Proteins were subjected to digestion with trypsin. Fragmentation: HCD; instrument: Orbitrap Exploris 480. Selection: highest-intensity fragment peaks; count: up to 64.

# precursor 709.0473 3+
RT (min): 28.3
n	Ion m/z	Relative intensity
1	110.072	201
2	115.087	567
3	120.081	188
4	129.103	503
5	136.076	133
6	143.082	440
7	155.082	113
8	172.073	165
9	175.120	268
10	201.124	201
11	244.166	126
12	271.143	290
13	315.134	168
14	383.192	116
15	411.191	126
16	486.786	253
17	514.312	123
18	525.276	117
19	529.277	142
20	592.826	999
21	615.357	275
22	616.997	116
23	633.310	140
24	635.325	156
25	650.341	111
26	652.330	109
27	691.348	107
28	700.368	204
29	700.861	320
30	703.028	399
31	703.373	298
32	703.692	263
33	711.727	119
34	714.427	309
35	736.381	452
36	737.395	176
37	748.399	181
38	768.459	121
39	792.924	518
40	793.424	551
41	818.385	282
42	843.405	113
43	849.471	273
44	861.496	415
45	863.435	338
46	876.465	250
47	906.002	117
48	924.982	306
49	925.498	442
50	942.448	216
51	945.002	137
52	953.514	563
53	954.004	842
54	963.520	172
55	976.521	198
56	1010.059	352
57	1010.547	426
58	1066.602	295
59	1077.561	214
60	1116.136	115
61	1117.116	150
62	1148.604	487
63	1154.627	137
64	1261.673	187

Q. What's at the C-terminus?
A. Residue: arginine (R).

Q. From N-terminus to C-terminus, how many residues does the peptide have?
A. Number of residues: 20.

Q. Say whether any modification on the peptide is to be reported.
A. No, nothing to report.

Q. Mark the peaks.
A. 175.120 -> y1; 486.786 -> y9^2; 592.826 -> y11^2; 650.341 -> y12^2; 700.861 -> y13^2; 736.381 -> y14^2; 792.924 -> y15^2; 849.471 -> y16^2; 906.002 -> y17^2; 963.520 -> y18^2; 315.134 -> b3; 411.191 -> b4-NH3; 703.373 -> parent-NH3^3; 793.424 -> y15^2 iso1

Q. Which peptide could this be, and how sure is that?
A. QADLLLATDPDSDRLGVVAR (very strong)

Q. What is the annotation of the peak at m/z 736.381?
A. Ion: y14^2. m/z: 736.381. Corresponds to the last 14 residues (ATDPDSDRLGVVAR), charge 2+.